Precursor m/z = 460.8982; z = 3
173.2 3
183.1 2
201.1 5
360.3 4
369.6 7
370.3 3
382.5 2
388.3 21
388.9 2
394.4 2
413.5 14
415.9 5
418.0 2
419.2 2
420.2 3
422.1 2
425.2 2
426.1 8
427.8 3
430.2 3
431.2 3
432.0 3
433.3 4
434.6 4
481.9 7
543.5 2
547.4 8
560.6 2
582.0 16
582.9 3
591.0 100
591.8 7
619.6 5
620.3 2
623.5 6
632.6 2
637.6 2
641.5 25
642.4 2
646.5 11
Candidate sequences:
  VTSMTQLNHHGR - very high
Molecular formula: C56H93N21O18S
Calculated mass: 1379.6728 Da
Protein: Beta-glucan synthesis-associated protein KRE6 (KRE6, P32486)
Position in protein: 162-173
Precursor neutral mass: 1379.673 Da
Stretches of unproven order: T5-R12
Fragment assignments:
mz,ion
481.9,y8++
547.4,y9++
591.0,y10++
641.5,y11++
201.1,b2
419.2,b4
582.0,y10-H2O++
388.3,y10-H2O+++
173.2,a2

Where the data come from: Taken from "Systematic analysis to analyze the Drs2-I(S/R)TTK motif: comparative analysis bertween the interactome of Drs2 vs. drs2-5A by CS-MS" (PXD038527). The sample is from Saccharomyces cerevisiae. Experimental condition: material: cells; treatment: DSSO crosslinking 2.5 mM; extract: GFP-Trap pull-down. The protein sample was treated with trypsin for digestion. The instrument was LTQ Orbitrap Velos, and the fragmentation method was CID. Fragments were measured at unit resolution, so match them within 0.5 m/z.